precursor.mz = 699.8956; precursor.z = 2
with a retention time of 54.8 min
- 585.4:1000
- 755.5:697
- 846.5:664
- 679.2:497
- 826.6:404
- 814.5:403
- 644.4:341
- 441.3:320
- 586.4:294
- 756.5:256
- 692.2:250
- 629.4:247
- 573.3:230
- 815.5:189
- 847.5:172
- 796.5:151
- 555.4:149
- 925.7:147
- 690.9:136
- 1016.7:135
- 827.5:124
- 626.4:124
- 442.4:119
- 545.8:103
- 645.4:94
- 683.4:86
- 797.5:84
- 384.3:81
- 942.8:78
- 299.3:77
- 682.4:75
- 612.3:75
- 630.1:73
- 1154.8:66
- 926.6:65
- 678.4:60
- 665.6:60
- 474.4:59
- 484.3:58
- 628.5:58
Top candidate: LASAMVAGIPEAIR
Confidence in the match: highly likely, 90%
PTMs: none
Mass error: +4.7 ppm
Matched intensity: 61%
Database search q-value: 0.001
Measured neutral mass: 1397.777 Da
Peak assignments: 474.4 is b5+, 555.4 is b6-H2O+, 573.3 is b6+, 585.4 is y5+, 586.4 is y5+ M+1, 626.4 is b7-H2O+, 644.4 is b7+, 645.4 is b7+ M+1, 683.4 is b8-H2O+, 690.9 is parent-H2O++, 755.5 is y7+, 756.5 is y7+ M+1, 796.5 is b9-H2O+, 797.5 is b9-H2O+ M+1, 814.5 is b9+, 815.5 is b9+ M+1, 826.6 is y8+, 827.5 is y8+ M+1, 925.7 is y9+, 926.6 is y9+ M+1

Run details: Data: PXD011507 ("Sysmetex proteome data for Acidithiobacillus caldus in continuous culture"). The sample material stems from Acidithiobacillus caldus. Sample conditions: strain: DSM 8584; genome: GCF_000175575.2; setting: axenic continuous culture, 38 °C; medium: Mackintosh basal salt medium with 5 mM potassium tetrathionate, pH 2.0. Digestion: trypsin. Note that the data were acquired on LTQ Orbitrap Elite with CID fragmentation. Fragment tolerance: 0.5 m/z.